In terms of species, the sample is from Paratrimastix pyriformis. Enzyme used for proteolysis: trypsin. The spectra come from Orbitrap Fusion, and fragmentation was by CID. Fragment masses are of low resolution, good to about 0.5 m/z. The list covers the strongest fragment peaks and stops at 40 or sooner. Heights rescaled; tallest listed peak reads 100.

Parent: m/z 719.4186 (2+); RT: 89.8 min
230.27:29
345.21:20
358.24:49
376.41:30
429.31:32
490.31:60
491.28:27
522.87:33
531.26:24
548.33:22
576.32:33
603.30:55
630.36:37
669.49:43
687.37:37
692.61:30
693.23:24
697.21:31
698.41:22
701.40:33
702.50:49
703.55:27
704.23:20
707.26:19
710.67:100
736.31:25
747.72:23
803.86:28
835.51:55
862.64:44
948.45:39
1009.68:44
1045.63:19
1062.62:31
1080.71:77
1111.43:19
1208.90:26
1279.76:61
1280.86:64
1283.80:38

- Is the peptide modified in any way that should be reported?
  The answer is yes: a TMT 6/10/11-plex tag on the N-terminus, carbamidomethylation on C4 and a TMT 6/10/11-plex tag on K8.

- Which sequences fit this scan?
  1. (+229.16)-QAFC(+57.02)VINK(+229.16) | firm, 99%

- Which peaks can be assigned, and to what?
  358.24: b1; 376.41: y1; 429.31: b2; 490.31: y2; 548.33: a3; 576.32: b3; 603.30: y3; 702.50: y4; 703.55: y4 isotope; 710.67: precursor-H2O++; 736.31: b4; 835.51: b5; 862.64: y5; 948.45: b6; 1009.68: y6; 1045.63: b7-NH3; 1062.62: b7; 1080.71: y7

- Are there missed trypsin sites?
  Zero.

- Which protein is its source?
  Uncharacterized protein (PAPYR_3124, A0ABQ8UMV0), residues 24 to 31.

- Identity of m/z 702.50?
  The signal at m/z 702.50 is annotated y4: the last 4 residues (VINK), charge 1+.